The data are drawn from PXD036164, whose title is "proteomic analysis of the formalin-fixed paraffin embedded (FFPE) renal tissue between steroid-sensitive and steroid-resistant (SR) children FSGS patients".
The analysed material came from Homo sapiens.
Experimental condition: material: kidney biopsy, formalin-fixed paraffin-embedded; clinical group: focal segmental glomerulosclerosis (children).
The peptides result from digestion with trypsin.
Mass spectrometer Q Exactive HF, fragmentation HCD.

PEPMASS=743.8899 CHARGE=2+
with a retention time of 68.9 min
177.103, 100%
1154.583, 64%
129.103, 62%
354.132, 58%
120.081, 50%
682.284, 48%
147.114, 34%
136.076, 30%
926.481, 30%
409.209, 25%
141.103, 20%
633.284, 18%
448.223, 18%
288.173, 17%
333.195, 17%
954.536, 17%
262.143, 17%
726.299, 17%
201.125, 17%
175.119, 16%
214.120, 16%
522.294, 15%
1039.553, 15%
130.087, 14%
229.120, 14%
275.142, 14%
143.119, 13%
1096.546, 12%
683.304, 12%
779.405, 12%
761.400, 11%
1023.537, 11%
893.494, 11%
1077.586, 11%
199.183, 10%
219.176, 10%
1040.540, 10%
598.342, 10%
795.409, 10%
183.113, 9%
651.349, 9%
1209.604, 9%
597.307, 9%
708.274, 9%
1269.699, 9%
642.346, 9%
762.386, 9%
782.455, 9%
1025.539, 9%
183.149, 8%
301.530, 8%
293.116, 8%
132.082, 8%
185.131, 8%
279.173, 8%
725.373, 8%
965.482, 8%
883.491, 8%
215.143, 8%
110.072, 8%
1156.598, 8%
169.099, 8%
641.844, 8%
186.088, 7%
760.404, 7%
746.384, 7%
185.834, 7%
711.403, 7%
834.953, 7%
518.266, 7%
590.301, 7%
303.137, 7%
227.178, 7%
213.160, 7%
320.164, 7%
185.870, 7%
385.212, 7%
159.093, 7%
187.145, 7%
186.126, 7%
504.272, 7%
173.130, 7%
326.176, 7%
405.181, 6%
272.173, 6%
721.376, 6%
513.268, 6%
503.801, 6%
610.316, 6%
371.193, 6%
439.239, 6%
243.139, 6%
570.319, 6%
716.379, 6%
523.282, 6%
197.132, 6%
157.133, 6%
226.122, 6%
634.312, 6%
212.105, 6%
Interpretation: [Carbamidomethyl]-FKDIFQEIFDK (highly likely, 90%)
Molecular formula: C71H103N15O20
Precursor error: +10.0 ppm
Share of listed intensity explained: 37%
Bonds covered: 9 of 10
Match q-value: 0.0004
Precursor neutral mass: 1485.765 Da
Order not fixed by the main ion series: I4-F5
Ions assigned:
120.081 immonium F
129.103 y1-H2O
130.087 y1-NH3
147.114 y1
177.103 a1
262.143 y2
326.176 y5²⁺
333.195 b2
371.193 int. QEI
405.181 int. FQE
409.209 y3
448.223 b3
518.266 int. IFQE
522.294 y4
634.312 y5-NH3
641.844 y10²⁺
642.346 y10²⁺ iso1
779.405 y6
965.482 b7
1039.553 y8
1154.583 y9